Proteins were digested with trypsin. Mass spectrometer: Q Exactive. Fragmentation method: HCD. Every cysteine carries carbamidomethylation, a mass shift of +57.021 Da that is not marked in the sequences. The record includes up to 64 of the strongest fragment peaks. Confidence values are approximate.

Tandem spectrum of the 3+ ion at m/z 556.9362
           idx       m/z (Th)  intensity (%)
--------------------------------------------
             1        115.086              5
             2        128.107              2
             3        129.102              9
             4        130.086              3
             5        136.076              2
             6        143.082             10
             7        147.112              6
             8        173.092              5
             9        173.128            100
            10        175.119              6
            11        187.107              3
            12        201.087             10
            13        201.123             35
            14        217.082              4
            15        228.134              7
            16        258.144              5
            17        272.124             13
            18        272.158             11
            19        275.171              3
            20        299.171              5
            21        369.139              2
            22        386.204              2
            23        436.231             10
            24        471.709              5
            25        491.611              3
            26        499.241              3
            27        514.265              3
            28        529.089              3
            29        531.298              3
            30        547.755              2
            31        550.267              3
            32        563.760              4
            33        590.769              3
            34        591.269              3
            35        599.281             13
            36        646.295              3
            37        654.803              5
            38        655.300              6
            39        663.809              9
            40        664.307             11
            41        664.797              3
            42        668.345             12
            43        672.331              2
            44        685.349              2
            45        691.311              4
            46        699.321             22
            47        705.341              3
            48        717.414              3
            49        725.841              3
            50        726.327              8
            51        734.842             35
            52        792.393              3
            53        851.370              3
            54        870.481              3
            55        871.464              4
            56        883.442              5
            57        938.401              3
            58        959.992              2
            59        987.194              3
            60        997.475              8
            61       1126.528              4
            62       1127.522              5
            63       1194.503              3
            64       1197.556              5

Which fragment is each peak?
[(115.086, "AA-CO internal"), (129.102, "y1-H2O"), (130.086, "y1-NH3"), (143.082, "AA internal"), (147.112, "y1"), (173.092, "AE-CO internal"), (173.128, "a2"), (201.087, "AE internal"), (201.123, "b2"), (258.144, "y2-NH3"), (272.124, "AAE internal"), (272.158, "b3"), (275.171, "y2"), (386.204, "y3-NH3"), (499.241, "y8++"), (514.265, "y4-NH3"), (563.760, "y9++"), (590.769, "y10-NH3++"), (591.269, "y10-NH3++ iso1"), (599.281, "y10++"), (654.803, "y11-H2O++"), (655.300, "y11-NH3++"), (663.809, "y11++"), (664.307, "y11++ iso1"), (668.345, "y5"), (699.321, "y12++"), (725.841, "y13-H2O++"), (726.327, "y13-NH3++"), (734.842, "y13++"), (883.442, "y7"), (997.475, "y8"), (1126.528, "y9"), (1127.522, "y9 iso1"), (1197.556, "y10")]

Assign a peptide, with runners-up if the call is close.
SLAAEAENSQHQQQK (99%)

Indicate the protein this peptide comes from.
Protein 4.1 (Epb41, P48193), residues 6 to 20.

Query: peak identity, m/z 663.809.
m/z 663.809 = y11++; the last 11 residues (EAENSQHQQQK), charge 2+.

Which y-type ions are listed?
y1, y2, y5, y7, y8, y9, y10, y11, y12 and y13.

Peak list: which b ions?
b2 and b3.